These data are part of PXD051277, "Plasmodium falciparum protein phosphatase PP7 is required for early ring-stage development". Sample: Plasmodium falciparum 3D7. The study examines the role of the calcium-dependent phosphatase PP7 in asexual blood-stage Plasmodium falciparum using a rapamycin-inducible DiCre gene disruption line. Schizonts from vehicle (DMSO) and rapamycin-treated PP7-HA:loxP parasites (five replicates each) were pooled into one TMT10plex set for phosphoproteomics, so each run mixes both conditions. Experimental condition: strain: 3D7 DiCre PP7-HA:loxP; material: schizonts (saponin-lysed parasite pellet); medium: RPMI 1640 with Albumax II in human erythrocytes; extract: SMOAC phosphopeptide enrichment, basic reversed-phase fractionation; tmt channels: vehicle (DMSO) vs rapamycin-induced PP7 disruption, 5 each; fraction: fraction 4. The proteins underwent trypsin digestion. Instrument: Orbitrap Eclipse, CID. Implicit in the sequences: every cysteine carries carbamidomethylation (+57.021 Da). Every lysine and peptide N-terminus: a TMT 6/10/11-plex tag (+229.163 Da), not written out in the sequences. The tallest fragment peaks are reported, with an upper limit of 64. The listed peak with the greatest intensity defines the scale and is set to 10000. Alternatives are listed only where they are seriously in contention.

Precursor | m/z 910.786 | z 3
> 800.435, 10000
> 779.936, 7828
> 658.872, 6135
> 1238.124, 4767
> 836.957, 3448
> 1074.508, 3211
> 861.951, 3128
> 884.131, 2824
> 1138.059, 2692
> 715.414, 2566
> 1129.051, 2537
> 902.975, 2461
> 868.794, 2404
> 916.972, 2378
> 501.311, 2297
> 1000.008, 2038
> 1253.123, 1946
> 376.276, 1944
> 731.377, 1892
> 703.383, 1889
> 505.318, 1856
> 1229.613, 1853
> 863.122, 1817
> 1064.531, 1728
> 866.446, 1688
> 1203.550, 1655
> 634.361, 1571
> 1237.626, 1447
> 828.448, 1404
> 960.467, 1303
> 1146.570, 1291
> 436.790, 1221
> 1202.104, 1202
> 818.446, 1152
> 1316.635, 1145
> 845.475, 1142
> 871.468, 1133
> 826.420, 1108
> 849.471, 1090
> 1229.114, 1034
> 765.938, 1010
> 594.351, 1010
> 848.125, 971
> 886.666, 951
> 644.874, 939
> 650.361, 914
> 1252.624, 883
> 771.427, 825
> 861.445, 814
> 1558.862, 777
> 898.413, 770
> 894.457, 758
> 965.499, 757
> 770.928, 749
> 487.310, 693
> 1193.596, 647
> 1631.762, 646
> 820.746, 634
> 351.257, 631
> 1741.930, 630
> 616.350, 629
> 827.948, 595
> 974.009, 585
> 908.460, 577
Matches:
1. KREEWEIENCPS[Phospho]EEK [firm, 99%]
Modified residues: phosphorylation on S12
Formula: C106[13C]12H188N26[15N]3O40PS
Theoretical neutral mass: 2729.3340 Da
Share of listed intensity explained: 59%
Bond coverage: 12 of 14
Source protein: Vacuolar iron transporter (VIT, Q8I5I0)
Measured neutral mass: 2729.336 Da
Residues whose order the peaks leave open: K1-E3
Ions assigned:
> 800.435, 10000 = y5-H3PO4
> 779.936, 7828 = b8²⁺
> 658.872, 6135 = b6²⁺
> 1238.124, 4767 = n/a
> 836.957, 3448 = b9²⁺
> 1074.508, 3211 = y7-H3PO4
> 861.951, 3128 = n/a
> 884.131, 2824 = n/a
> 1138.059, 2692 = n/a
> 715.414, 2566 = b7²⁺
> 1129.051, 2537 = b14-H3PO4²⁺
> 902.975, 2461 = n/a
> 868.794, 2404 = n/a
> 916.972, 2378 = b10²⁺
> 501.311, 2297 = b4²⁺
> 1000.008, 2038 = b12-H3PO4²⁺
> 1253.123, 1946 = n/a
> 376.276, 1944 = y1
> 731.377, 1892 = n/a
> 703.383, 1889 = y4-H3PO4
> 505.318, 1856 = y2
> 1229.613, 1853 = n/a
> 863.122, 1817 = n/a
> 1064.531, 1728 = b13-H3PO4²⁺
> 866.446, 1688 = n/a
> 1203.550, 1655 = y8-H3PO4
> 634.361, 1571 = y3
> 1237.626, 1447 = n/a
> 828.448, 1404 = b9-NH3²⁺
> 960.467, 1303 = y6-H3PO4
> 1146.570, 1291 = n/a
> 436.790, 1221 = b3²⁺
> 1202.104, 1202 = n/a
> 818.446, 1152 = n/a
> 1316.635, 1145 = y9-H3PO4
> 845.475, 1142 = n/a
> 871.468, 1133 = n/a
> 826.420, 1108 = n/a
> 849.471, 1090 = n/a
> 1229.114, 1034 = n/a
> 765.938, 1010 = n/a
> 594.351, 1010 = b5²⁺
> 848.125, 971 = n/a
> 886.666, 951 = n/a
> 644.874, 939 = n/a
> 650.361, 914 = b6-NH3²⁺
> 1252.624, 883 = n/a
> 771.427, 825 = b8-NH3²⁺
> 861.445, 814 = n/a
> 1558.862, 777 = b8
> 898.413, 770 = y5
> 894.457, 758 = n/a
> 965.499, 757 = b11²⁺
> 770.928, 749 = b8-H2O²⁺
> 487.310, 693 = y2-H2O
> 1193.596, 647 = n/a
> 1631.762, 646 = y11-H3PO4
> 820.746, 634 = n/a
> 351.257, 631 = n/a
> 1741.930, 630 = n/a
> 616.350, 629 = y3-H2O
> 827.948, 595 = b9-H2O²⁺
> 974.009, 585 = n/a
> 908.460, 577 = b10-NH3²⁺